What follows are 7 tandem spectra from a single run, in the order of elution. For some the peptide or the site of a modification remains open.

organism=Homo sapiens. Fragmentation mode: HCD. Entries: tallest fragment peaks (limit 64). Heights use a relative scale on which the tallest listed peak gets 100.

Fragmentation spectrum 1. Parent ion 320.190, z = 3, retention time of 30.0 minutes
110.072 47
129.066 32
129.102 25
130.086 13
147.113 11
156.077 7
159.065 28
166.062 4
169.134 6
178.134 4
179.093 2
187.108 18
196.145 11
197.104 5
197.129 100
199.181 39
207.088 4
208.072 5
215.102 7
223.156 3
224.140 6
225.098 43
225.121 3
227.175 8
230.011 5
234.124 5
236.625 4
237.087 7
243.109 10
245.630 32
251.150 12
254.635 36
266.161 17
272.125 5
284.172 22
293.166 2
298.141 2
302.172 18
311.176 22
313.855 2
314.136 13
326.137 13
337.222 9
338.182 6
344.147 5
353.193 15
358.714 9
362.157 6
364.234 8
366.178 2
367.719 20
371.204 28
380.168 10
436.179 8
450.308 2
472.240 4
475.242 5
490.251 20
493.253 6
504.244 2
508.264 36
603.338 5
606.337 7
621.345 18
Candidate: [-17.0265]-QILLHSHK
Estimated confidence: 90%
Assignments:
a2 197.129
imm H 110.072
internal HS 225.098
internal IL-28 199.181
y4^2 254.635
y4 508.264
y4-18^2 245.630
y3 371.204
y1-18 129.102
y2 284.172
y5^2 311.176
y4-18 490.251
y6^2 367.719
y5-18^2 302.172
y5 621.345
y2-18 266.161
y3-18 353.193
y1-17 130.086
internal LH 251.150
y1 147.113
y6-18^2 358.714
internal LLH 364.234
internal IL 227.175
internal HSH 362.157
internal LHS 338.182
internal HSH-18 344.147
internal HS-28 197.104
y5-18 603.338
internal LHSH 475.242
internal HS-18 207.088
b2 225.121
internal LH-28 223.156

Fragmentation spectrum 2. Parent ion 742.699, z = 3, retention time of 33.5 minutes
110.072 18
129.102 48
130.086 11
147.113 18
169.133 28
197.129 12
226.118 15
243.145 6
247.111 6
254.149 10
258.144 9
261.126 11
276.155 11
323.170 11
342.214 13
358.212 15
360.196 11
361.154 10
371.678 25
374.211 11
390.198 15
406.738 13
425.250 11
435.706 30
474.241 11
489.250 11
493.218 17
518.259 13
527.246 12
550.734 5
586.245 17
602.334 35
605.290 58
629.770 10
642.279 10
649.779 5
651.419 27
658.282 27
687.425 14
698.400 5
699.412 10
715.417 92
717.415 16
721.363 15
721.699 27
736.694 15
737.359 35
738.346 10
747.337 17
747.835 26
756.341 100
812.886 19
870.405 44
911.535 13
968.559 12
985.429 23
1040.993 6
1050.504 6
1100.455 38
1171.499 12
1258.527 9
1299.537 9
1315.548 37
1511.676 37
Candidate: KNVM[+15.9949]LLPVGSADDGAHSQNEK
Estimated confidence: 99%
Assignments:
y15^2 756.341
b6 715.417
y5 605.290
y1-18 129.102
y8 870.405
y10 1100.455
y13 1315.548
y15 1511.676
b5 602.334
y8^2 435.706
internal PV-28 169.133
y13^2 658.282
parent-64^3 13C 721.699
b6-64 651.419
y15-17^2 747.835
y6^2 371.678
y9 985.429
y16^2 812.886
y1 147.113
imm H 110.072
y15-18^2 747.337
y9^2 493.218
b2-17 226.118
parent-64^3 721.363
parent-18^3 736.694
y3 390.198
b6^2 358.212
a6 687.425
b8 911.535
b7^2 406.738
b3 342.214
y4 518.259
internal PV 197.129
b9 968.559
y11 1171.499
internal PVGSAD 527.246
b4-64 425.250
internal M[+15.9949]L 261.126
internal NVM[+15.9949]L 474.241
internal M[+15.9949]LL 374.211
y2 276.155
y1-17 130.086
internal VM[+15.9949]L 360.196
b4 489.250
y12^2 629.770
internal NVM[+15.9949] 361.154
internal PVG 254.149
y12 1258.527
y2-18 258.144
internal VM[+15.9949] 247.111
b2 243.145
y20-17^2 1040.993
y10^2 550.734

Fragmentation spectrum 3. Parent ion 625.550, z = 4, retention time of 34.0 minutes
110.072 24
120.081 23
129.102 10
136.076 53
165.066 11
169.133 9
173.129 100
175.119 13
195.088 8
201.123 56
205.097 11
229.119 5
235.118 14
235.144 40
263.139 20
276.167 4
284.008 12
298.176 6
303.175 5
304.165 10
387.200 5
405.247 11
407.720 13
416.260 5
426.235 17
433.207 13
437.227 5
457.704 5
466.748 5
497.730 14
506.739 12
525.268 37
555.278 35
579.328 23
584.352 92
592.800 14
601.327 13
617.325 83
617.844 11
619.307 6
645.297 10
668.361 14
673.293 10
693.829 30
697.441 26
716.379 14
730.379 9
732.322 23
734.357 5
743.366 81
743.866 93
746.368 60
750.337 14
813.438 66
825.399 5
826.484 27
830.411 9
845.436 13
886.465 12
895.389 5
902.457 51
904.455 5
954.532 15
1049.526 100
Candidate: YMGHGGKPWVSDFSHPHYLAGR
Estimated confidence: 90%
Assignments:
y13^2 13C 743.866
y13^2 743.366
y7 813.438
imm Y 136.076
y12^2 693.829
imm H 110.072
y5 579.328
imm F 120.081
y6 716.379
y10^2 592.800
y1 175.119
y4 416.260
y13-18^2 734.357
y3 303.175

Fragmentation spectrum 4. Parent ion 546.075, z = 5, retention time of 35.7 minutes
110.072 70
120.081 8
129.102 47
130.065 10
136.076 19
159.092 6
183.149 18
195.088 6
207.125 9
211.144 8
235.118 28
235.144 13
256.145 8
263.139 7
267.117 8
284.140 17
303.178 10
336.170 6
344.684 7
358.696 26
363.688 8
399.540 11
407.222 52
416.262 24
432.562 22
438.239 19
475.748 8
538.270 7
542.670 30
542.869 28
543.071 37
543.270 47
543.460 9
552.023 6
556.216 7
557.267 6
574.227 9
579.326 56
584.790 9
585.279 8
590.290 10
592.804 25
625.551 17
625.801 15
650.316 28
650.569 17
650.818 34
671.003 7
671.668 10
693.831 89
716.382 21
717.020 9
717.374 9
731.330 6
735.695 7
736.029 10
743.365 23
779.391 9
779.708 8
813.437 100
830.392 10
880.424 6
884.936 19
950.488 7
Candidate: KVYMGHGGKPWVSDFSHPHYLAGR
Estimated confidence: 99%
Assignments:
y7 813.437
y12^2 693.831
imm H 110.072
y5 579.326
y7^2 407.222
parent-17^5 13C3 543.270
parent-17^5 13C2 543.071
y11^2 13C 650.818
parent-17^5 542.670
parent-17^5 13C 542.869
y11^2 650.316
internal HP 235.118
y6^2 358.696
y10^2 592.804
y4 416.262
y13^2 743.365
y6 716.382
y15^2 884.936
imm Y 136.076
internal PW 284.140
internal VY-28 235.144
y15^3 590.290
b8 830.392
y3 303.178
y20^3 13C 736.029
internal HP-28 207.125
y8^2 475.748
imm F 120.081
b2-17 211.144
internal PW-28 256.145
internal VY 263.139
y8 950.488
y20^3 735.695
internal GH 195.088
imm W 159.092
b16-17^2 880.424

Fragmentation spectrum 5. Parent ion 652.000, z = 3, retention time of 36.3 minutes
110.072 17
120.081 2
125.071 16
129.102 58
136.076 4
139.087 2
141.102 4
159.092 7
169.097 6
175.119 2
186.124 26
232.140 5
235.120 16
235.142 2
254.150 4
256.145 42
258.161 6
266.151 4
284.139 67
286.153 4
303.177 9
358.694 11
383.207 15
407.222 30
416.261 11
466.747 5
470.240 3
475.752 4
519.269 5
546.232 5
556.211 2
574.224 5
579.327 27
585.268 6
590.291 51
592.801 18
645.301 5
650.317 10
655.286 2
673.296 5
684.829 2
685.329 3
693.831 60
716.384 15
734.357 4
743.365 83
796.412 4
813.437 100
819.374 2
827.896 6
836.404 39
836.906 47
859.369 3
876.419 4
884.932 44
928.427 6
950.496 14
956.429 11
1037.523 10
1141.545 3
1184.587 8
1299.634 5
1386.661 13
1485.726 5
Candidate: GKPWVSDFSHPHYLAGR
Estimated confidence: 90%
Assignments:
y7 813.437
y13^2 743.365
internal PW 284.139
y12^2 693.831
y15^3 590.291
y14^2 13C 836.906
y15^2 884.932
internal PW-28 256.145
y14^2 836.404
y7^2 407.222
y5 579.327
b2 186.124
y10^2 592.801
imm H 110.072
internal HP 235.120
internal PWV 383.207
y6 716.384
y8 950.496
y12 1386.661
y6^2 358.694
y4 416.261
y11^2 650.317
y9 1037.523
y3 303.177
y10 1184.587
imm W 159.092
internal PWVSD 585.268
y14-17^2 827.896
b2-17 169.097
y13 1485.726
y2 232.140
y9^2 519.269
y11 1299.634
b3-17 266.151
y13-18^2 734.357
y8^2 475.752
y15-17^2 876.419
y7-17 796.412
imm Y 136.076
y3-17 286.153
b10 1141.545
internal PWVS 470.240
y12-18^2 13C 685.329
y1 175.119
imm F 120.081
y12-18^2 684.829

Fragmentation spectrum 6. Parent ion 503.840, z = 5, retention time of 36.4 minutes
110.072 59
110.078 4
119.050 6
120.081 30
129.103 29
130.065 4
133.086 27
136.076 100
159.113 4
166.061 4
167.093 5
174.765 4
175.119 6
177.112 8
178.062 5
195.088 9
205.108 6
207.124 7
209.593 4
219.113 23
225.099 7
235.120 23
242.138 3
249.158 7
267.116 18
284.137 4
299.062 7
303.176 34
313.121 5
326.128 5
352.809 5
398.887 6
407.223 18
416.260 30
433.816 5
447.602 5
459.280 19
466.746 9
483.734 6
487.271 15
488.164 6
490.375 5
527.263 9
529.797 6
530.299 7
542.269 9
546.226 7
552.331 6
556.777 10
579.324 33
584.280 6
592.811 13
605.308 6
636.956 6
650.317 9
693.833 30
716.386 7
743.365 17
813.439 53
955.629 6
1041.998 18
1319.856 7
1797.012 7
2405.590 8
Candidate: YM[+15.9949]GHGGKPWVSDFSHPHYLAGR
Estimated confidence: 90%
Assignments:
imm Y 136.076
imm H 110.072
y7 813.439
y3 303.176
y5 579.324
y12^2 693.833
imm F 120.081
y4 416.260
internal HP 235.120
y7^2 407.223
y13^2 743.365
y10^2 592.811
internal GH 195.088
y11^2 650.317
internal HP-28 207.124
y6 716.386
internal SH 225.099
y1 175.119
y10-17^2 584.280
internal GH-28 167.093

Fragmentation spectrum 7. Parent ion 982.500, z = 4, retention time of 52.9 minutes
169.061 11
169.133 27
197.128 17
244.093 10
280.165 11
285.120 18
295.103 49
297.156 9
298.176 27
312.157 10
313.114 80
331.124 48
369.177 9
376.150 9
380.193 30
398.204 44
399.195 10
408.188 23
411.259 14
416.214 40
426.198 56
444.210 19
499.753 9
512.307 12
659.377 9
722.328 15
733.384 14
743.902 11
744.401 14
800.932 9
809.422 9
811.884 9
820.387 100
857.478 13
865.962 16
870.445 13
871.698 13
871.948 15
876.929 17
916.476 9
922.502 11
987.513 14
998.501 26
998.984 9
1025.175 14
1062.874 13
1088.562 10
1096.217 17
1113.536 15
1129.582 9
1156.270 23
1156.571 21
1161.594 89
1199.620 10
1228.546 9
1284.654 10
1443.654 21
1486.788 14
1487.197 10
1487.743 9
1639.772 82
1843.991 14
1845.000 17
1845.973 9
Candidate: EGGSIPVTLTFQEATGKNVM[+15.9949]LLPVGSADDGAHSQNEKL
Estimated confidence: 60%
Assignments:
y22-17^2 1161.594
b33-18^2 1639.772
b4-18 313.114
b5-18 426.198
b4 331.124
a5 416.214
internal SIP 298.176
b5 444.210
internal IPVT 411.259
y29^3 1025.175
y30^3 1062.874
internal PVTLT 512.307
b2-18 169.061
internal SIP-18 280.165
y34^3 1199.620
y25^2 1284.654
b3 244.093
y32^3 1129.582
internal PVTLTF 659.377